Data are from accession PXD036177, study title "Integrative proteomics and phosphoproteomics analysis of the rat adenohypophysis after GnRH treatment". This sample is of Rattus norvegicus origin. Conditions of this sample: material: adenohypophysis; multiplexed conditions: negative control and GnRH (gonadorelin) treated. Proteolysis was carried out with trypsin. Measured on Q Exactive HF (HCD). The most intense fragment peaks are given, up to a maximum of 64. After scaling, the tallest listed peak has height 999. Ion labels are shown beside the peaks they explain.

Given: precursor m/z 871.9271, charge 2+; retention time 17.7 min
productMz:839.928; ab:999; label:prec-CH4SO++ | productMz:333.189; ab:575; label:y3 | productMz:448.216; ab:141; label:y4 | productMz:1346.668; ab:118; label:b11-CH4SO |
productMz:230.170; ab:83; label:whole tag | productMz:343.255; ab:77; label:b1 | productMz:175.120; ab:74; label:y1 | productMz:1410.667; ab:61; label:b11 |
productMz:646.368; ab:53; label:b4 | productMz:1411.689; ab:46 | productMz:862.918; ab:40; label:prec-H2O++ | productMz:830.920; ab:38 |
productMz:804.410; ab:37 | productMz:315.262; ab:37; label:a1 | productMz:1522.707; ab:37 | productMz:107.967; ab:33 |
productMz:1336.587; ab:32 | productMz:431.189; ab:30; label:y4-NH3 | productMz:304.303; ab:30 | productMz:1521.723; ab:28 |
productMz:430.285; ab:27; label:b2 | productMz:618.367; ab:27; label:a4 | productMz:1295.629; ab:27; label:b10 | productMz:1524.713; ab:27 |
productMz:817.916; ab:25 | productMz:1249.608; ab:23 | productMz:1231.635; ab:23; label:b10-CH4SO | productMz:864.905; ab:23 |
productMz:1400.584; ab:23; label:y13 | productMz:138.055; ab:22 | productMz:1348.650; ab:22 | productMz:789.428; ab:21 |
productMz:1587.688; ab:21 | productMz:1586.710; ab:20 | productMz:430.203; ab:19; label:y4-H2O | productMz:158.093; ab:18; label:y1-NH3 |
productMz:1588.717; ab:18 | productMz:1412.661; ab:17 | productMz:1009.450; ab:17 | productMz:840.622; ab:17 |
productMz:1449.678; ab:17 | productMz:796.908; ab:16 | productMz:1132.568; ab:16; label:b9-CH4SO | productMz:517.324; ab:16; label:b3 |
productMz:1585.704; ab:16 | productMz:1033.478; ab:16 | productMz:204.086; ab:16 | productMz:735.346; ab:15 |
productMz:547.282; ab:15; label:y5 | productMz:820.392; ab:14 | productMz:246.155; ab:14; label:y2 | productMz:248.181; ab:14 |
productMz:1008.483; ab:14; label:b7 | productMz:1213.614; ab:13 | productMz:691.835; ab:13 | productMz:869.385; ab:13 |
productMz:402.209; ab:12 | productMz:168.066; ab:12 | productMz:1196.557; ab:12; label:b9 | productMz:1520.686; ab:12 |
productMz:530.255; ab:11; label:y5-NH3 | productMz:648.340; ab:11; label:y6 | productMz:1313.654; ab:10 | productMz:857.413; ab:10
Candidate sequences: {"[+229.1629]-LSSEM[+15.9949]NTSTVN[+0.9840]SAR": "99%"}
Formula: C66[13C]4H120N19[15N]O29S
Theoretical neutral mass: 1741.8355 Da
Mass error: +2.4 ppm
Backbone bonds with an ion: 11 of 13
Measured neutral mass: 1741.840 Da
Stretches of unproven order: M5-T7